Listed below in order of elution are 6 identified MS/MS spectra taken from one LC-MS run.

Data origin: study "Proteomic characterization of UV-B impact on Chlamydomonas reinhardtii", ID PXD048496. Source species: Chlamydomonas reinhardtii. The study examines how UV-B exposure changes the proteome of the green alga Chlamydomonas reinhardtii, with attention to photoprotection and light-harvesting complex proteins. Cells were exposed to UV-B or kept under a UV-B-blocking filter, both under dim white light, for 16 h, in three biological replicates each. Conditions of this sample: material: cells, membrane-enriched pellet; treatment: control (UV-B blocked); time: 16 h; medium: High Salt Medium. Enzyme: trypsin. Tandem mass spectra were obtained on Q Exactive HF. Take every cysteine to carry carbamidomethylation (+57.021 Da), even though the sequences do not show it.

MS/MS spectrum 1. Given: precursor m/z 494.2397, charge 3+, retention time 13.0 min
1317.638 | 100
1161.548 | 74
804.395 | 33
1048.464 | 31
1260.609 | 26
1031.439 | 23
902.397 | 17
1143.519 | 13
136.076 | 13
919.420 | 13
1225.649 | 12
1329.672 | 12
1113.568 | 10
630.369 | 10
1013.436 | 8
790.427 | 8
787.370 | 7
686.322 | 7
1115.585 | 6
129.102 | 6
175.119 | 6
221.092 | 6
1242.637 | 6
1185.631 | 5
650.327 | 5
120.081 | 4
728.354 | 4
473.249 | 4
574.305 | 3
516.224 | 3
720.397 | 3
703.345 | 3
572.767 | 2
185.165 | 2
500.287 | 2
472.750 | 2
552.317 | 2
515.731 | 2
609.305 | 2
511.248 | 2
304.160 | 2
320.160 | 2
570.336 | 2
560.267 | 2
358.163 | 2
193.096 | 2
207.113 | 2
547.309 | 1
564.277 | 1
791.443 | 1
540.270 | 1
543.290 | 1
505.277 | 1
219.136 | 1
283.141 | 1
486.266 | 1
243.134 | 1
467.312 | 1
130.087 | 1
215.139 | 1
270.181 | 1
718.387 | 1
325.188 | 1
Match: YGVIEDTENRER, probability 99%
Fragment assignments: 1317.64: y(11), 1161.55: y(9), 804.40: y(6), 1048.46: y(8), 1260.61: y(10), 1031.44: y(8)-NH3, 902.40: y(7)-NH3, 136.08: immonium Y, 919.42: y(7), 787.37: y(6)-NH3, 686.32: y(5)-NH3, 175.12: y(1), 221.09: b(2), 574.31: y(4), 516.22: y(8)-NH3(2+), 703.35: y(5), 572.77: y(9)-NH3(2+), 515.73: y(8)-H2O(2+), 304.16: y(2), 320.16: b(3), 358.16: internal IED, 193.10: a(2), 243.13: internal IE, 215.14: internal IE-CO, 270.18: internal GVI

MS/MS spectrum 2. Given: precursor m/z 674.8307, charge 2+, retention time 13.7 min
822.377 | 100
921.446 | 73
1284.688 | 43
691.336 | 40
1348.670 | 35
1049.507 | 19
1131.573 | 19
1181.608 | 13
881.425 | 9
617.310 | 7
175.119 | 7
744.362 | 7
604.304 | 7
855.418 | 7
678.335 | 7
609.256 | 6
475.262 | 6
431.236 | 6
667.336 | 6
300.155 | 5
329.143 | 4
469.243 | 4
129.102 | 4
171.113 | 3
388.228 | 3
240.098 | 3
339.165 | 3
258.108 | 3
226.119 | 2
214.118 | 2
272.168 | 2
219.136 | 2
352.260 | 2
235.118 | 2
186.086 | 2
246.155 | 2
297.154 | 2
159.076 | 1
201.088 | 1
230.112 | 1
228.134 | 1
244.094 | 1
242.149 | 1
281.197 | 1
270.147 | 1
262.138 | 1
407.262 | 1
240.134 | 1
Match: VAEQVMSESGGVR, probability 99%
Fragment assignments: 822.38: y(8), 921.45: y(9), 691.34: y(7), 1049.51: y(10), 175.12: y(1), 604.30: y(6), 475.26: y(5), 300.16: b(3), 329.14: internal AEQ, 171.11: b(2), 388.23: y(4), 240.10: internal EQ-H2O, 258.11: internal EQ, 214.12: internal GGV, 201.09: internal AE, 230.11: internal EQ-CO, 228.13: internal QV

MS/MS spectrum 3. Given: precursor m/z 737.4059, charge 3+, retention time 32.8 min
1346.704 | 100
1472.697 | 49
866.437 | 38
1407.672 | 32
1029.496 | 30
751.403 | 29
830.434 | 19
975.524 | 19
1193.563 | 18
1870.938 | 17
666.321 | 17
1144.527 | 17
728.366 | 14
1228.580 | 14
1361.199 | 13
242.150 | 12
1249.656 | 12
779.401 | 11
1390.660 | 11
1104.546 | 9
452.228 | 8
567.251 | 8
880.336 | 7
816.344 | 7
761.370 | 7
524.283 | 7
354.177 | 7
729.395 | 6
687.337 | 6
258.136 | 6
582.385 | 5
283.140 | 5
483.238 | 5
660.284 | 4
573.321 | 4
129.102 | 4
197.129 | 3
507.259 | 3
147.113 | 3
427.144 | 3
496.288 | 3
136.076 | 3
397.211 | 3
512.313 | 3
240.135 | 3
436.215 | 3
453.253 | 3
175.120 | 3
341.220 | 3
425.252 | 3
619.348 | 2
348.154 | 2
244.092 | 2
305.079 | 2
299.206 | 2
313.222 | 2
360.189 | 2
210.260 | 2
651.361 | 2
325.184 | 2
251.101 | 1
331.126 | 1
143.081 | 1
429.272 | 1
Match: AAVVPGQAVAPPCKIPASVSYK, probability 90%
Fragment assignments: 1346.70: b(14), 751.40: y(7), 242.15: b(3), 1249.66: y(11), 524.28: internal PGQAVA, 354.18: internal PGQA, 283.14: internal PGQ, 483.24: internal PPCK, 129.10: y(1)-H2O, 147.11: y(1), 136.08: immonium Y, 397.21: y(3), 341.22: b(4), 313.22: a(4), 143.08: b(2)

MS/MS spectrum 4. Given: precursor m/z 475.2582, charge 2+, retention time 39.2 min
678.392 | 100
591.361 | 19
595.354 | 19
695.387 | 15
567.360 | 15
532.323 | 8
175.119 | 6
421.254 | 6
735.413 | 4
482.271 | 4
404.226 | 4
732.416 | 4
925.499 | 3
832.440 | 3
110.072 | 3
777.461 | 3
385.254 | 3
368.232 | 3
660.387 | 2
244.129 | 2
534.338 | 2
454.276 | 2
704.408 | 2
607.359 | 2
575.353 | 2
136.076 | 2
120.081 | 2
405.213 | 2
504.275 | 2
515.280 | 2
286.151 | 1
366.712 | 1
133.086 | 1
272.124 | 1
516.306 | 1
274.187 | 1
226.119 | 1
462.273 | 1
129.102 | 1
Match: DGVSGLFVR, probability 99%
Fragment assignments: 678.39: y(6), 591.36: y(5), 175.12: y(1), 421.25: y(3), 404.23: y(3)-NH3, 777.46: y(7), 660.39: y(6)-H2O, 244.13: a(3), 534.34: y(4), 120.08: immonium F, 405.21: internal SGLF, 272.12: b(3), 274.19: y(2)

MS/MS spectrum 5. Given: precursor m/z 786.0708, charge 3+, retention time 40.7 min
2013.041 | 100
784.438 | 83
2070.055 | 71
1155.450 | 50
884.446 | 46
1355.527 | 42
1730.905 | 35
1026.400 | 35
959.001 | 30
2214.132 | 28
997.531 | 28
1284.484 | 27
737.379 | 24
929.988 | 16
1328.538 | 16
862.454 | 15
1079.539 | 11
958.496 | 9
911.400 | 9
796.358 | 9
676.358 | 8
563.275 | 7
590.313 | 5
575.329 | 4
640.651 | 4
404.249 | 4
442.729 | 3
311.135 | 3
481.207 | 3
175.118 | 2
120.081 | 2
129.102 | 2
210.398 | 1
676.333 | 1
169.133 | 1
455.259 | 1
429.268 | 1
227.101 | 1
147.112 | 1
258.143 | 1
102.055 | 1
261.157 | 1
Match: AAGSGPGGAAARPVSTWSVISETAR, probability 90%
Fragment assignments: 2013.04: y(20), 2070.06: y(21), 1730.91: y(16), 2214.13: y(23), 929.99: y(18)(2+), 862.45: y(8), 958.50: y(19)(2+), 676.36: y(6), 563.28: y(5), 175.12: y(1), 102.06: immonium E

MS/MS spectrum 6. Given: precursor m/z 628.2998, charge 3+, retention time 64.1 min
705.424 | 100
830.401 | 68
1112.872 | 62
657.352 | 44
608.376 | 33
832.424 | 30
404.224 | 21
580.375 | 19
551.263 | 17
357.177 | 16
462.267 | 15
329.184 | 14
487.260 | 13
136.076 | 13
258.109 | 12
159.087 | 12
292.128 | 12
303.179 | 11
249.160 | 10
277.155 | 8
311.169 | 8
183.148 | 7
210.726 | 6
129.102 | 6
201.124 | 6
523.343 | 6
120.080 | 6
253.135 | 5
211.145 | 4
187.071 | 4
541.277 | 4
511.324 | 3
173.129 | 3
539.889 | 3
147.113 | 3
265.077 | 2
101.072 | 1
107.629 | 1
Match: ADGLIYQEVDDLM(ox)TAGR, probability 90%
Fragment assignments: 830.40: y(8)-CH4SO, 404.22: y(4), 551.26: y(5), 357.18: b(4), 329.18: a(4), 487.26: y(5)-CH4SO, 136.08: immonium Y, 303.18: y(3), 187.07: b(2), 101.07: immonium Q